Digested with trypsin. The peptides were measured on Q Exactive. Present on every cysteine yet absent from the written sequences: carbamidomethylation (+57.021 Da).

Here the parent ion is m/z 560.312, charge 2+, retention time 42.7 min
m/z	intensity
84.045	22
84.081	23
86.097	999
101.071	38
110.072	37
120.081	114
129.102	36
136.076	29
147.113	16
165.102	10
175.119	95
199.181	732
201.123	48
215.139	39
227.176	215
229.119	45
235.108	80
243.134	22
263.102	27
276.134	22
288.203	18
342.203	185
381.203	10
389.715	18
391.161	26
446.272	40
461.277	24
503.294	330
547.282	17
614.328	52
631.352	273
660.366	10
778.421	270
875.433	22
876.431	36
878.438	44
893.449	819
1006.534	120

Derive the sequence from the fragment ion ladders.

Neutral precursor mass: 1118.609 Da, from m/z 560.312 at charge 2+.

Reading from the C-terminal end, the y series starts at water plus a proton (19.018):
y1 175.119: +156.101 = R
y2 288.203: +113.084 = L/I
y4 446.272: +158.069 = tentatively A + S, or G + T, order unknown
y5 503.294: +57.022 = G
y6 631.352: +128.058 = Q
y7 778.421: +147.069 = F
y8 893.449: +115.028 = D
y9 1006.534: +113.085 = L/I
The last y ion falls 113.08 short of MH+, which corresponds to L/I

Reading the b ions from the N-terminus, with a proton (1.007) as the start:
b2 227.176: +226.169 = maybe L/I + L/I
b3 342.203: +115.027 = D

Reading, N- to C-terminus: LLDFQG<158.069>LR (unresolved stretches are given as masses). I and L are not distinguished.

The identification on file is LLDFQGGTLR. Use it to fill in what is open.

Gap 158.069 -> GT (158.069)
Its calculated mass is 1118.608 Da, and the precursor gives 1118.609.

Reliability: high
Assigned peaks: 84.05 (imm. Q-NH3), 86.10 (imm. L/I), 101.07 (imm. Q), 120.08 (imm. F), 175.12 (y1), 199.18 (a2), 201.12 (internal-LD-CO), 215.14 (internal-TL), 227.18 (b2), 229.12 (internal-LD), 235.11 (internal-DF-CO), 263.10 (internal-DF), 276.13 (internal-FQ), 288.20 (y2), 342.20 (b3), 381.20 (y7-NH3^2+), 389.72 (y7^2+), 391.16 (internal-DFQ), 446.27 (y4), 503.29 (y5), 614.33 (y6-NH3), 631.35 (y6), 778.42 (y7), 875.43 (y8-H2O), 893.45 (y8), 1006.53 (y9)